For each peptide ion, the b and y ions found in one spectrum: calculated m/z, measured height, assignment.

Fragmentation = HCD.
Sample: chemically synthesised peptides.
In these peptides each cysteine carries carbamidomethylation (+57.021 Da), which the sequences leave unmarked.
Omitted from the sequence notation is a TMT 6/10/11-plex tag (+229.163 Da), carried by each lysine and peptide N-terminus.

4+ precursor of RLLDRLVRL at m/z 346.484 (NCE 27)
132.1019;4.0 y1
193.6393;21.0 b1++
194.1394;5.0 y3++
250.1813;5.0 b2++
250.6814;4.0 y4++
288.2030;18.0 y2
295.1940;40.0 b5+++
295.5274;12.0 y7+++
306.7234;11.0 b3++
328.7319;75.0 y5++
332.8887;4.0 b6+++
333.2221;12.0 y8+++
364.2368;100.0 b4++
365.9115;9.0 b7+++
386.2454;68.0 y6++
387.2714;56.0 y3
417.9452;10.0 b8+++
442.2874;7.0 b5++
442.7874;72.0 y7++
499.3295;26.0 y8++
500.3555;30.0 y4
548.3636;3.0 b7++

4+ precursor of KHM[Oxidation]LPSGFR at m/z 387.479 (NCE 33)
175.1190;19.0 y1
242.1672;15.0 b2+++
282.1505;11.0 y5++
291.1790;19.0 b3+++
294.2177;9.0 b1++
322.1874;1.0 y2
362.7471;100.0 b2++
379.2088;8.0 y3
436.2648;29.0 b3++
466.2408;25.0 y4
492.8069;5.0 b4++
563.2936;45.0 y5
587.4281;3.0 b1
676.3777;2.0 y6

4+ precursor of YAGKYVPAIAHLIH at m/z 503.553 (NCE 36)
156.0768;23.0 y1
260.1555;8.0 y4++
269.1608;11.0 y2
295.6741;6.0 y5++
352.2161;2.0 y6++
382.2449;7.0 y3
387.7347;1.0 y7++
393.2336;6.0 b1
436.2610;9.0 y8++
439.7787;84.0 b4++
464.2707;2.0 b2
519.3038;10.0 y4
521.3103;100.0 b5++
543.9888;2.0 b11+++
570.8445;85.0 b6++
590.3409;12.0 y5
619.3709;6.0 b7++
654.8895;52.0 b8++
703.4250;5.0 y6
711.4315;9.0 b9++
746.9500;11.0 b10++
774.4621;3.0 y7
871.5148;6.0 y8

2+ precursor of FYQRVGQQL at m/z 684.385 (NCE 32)
132.1019;5.0 y1
260.1605;33.0 y2
377.2386;75.0 b1
388.2191;2.0 y3
412.7345;51.0 b4++
445.2405;6.0 y4
462.2687;10.0 b5++
490.7794;15.0 b6++
540.3019;42.0 b2
544.3090;6.0 y5
554.8087;40.0 b7++
618.8380;100.0 b8++
668.3605;30.0 b3
700.4100;14.0 y6
824.4617;8.0 b4
828.4686;18.0 y7
923.5300;3.0 b5
980.5515;6.0 b6
991.5320;51.0 y8
1108.6101;7.0 b7

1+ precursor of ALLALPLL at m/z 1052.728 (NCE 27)
301.2073;9.0 b1
342.2387;8.0 y3
414.2914;18.0 b2
455.3228;2.0 y4
527.3754;1.0 b3
598.4125;80.0 b4
711.4966;100.0 b5
921.6335;2.0 b7

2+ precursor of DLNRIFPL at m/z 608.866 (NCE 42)
229.1547;100.0 y2
345.1971;47.0 b1
364.7163;72.0 b4++
376.2231;9.0 y3
421.2583;12.0 b5++
458.2812;39.0 b2
494.7925;9.0 b6++
543.3189;4.0 b7++
572.3242;22.0 b3
645.4083;4.0 y5
728.4252;6.0 b4
759.4512;14.0 y6
841.5093;2.0 b5
872.5353;32.0 y7
988.5778;6.0 b6

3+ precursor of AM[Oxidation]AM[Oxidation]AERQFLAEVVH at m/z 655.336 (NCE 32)
156.0768;100.0 y1
255.1452;18.0 y2
301.2073;2.0 b1
354.2136;3.0 y3
483.2562;1.0 y4
554.2933;2.0 y5
649.3152;5.0 b9++
705.8572;5.0 b10++
741.3757;7.0 b11++
805.8970;36.0 b12++
814.4457;1.0 y7
855.4313;25.0 b13++
904.9655;14.0 b14++

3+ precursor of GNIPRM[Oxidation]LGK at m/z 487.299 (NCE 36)
273.6943;3.0 y3++
287.1917;6.0 b1
347.2120;1.0 y4++
376.2757;16.0 y1
384.2399;53.0 b5++
401.2346;54.0 b2
425.2625;1.0 y5++
433.2972;100.0 y2
457.7576;2.0 b6++
473.7889;4.0 y6++
514.3187;84.0 b3
546.3813;36.0 y3
611.3714;18.0 b4
693.4167;5.0 y4
767.4725;1.0 b5

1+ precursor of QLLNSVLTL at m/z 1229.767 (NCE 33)
233.1496;1.0 y2
358.2288;75.0 b1
471.3128;89.0 b2
584.3969;77.0 b3
698.4398;71.0 b4
785.4719;100.0 b5
884.5403;91.0 b6
997.6243;66.0 b7
1098.6720;25.0 b8

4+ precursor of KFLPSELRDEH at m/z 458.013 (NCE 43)
156.0768;100.0 y1
285.1194;4.0 y2
294.2177;33.0 b1++
335.1694;8.0 y5++
367.7519;46.0 b2++
400.1463;4.0 y3
424.2939;41.0 b3++
472.8203;2.0 b4++
477.3026;3.0 b8+++
491.7331;2.0 y8++
515.6449;6.0 b9+++
516.3363;10.0 b5++
556.2474;2.0 y4
580.8576;7.0 b6++
587.4281;5.0 b1
637.3997;2.0 b7++
669.3315;6.0 y5
734.4965;3.0 b2
798.3741;2.0 y6
847.5806;3.0 b3
885.4061;6.0 y7
982.4589;8.0 y8

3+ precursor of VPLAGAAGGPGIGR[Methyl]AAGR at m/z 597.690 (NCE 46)
175.1190;21.0 y1
232.1404;7.0 y2
303.1775;7.0 y3
329.2386;100.0 b1
357.7221;1.0 y7++
374.2146;19.0 y4
426.2914;6.0 b2
434.7592;7.0 y9++
463.2700;4.0 y10++
491.7807;7.0 y11++
527.2993;14.0 y12++
539.3754;27.0 b3
562.8178;3.0 y13++
591.3286;10.0 y14++
601.3528;2.0 y6
610.4125;9.0 b4
626.8471;18.0 y15++
667.4340;31.0 b5
683.3891;9.0 y16++
731.9155;35.0 y17++
738.4711;11.0 b6
809.5082;3.0 b7
866.5297;3.0 b8
868.5112;2.0 y9
923.5512;6.0 b9
925.5327;1.0 y10
982.5541;2.0 y11
1053.5912;2.0 y12
1181.6498;2.0 y14
1252.6869;2.0 y15

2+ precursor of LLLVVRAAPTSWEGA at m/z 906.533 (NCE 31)
276.1190;3.0 y3
343.2543;33.0 b1
456.3383;25.0 b2
462.1983;4.0 y4
533.3709;7.0 b8++
569.4224;20.0 b3
581.8973;2.0 b9++
632.4211;4.0 b10++
668.4908;11.0 b4
675.9371;15.0 b11++
747.3308;21.0 y7
767.5592;8.0 b5
768.9768;23.0 b12++
818.3679;3.0 y8
833.4981;100.0 b13++
862.0089;28.0 b14++
889.4050;1.0 y9
923.6603;4.0 b6
994.6974;3.0 b7
1045.5061;5.0 y10
1065.7346;21.0 b8
1144.5746;10.0 y11
1243.6429;12.0 y12
1263.8350;3.0 b10
1350.8671;3.0 b11
1356.7271;14.0 y13
1469.8110;16.0 y14
1536.9464;2.0 b12

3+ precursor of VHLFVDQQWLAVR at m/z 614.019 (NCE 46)
175.1190;21.0 y1
233.6524;17.0 b2++
274.1874;4.0 y2
290.1944;10.0 b3++
329.2386;44.0 b1
345.2245;10.0 y3
363.7286;4.0 b4++
458.3085;11.0 y4
466.2975;100.0 b2
470.7763;2.0 b6++
579.3816;24.0 b3
644.3879;9.0 y5
726.4500;5.0 b4
772.4464;3.0 y6
900.5050;4.0 y7
940.5453;2.0 b6
1015.5320;3.0 y8
1114.6003;1.0 y9

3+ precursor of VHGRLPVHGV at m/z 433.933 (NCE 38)
118.0863;11.0 y1
175.1077;12.0 y2
233.6524;3.0 b2++
312.1666;16.0 y3
329.2386;11.0 b1
340.2137;29.0 b4++
389.2401;1.0 y7++
396.7557;16.0 b5++
445.2821;46.0 b6++
466.2975;4.0 b2
486.2803;3.0 y9++
494.8163;100.0 b7++
508.2878;2.0 y5
523.3190;3.0 b3
563.3458;5.0 b8++
591.8565;2.0 b9++
834.4944;3.0 y8
988.6254;2.0 b7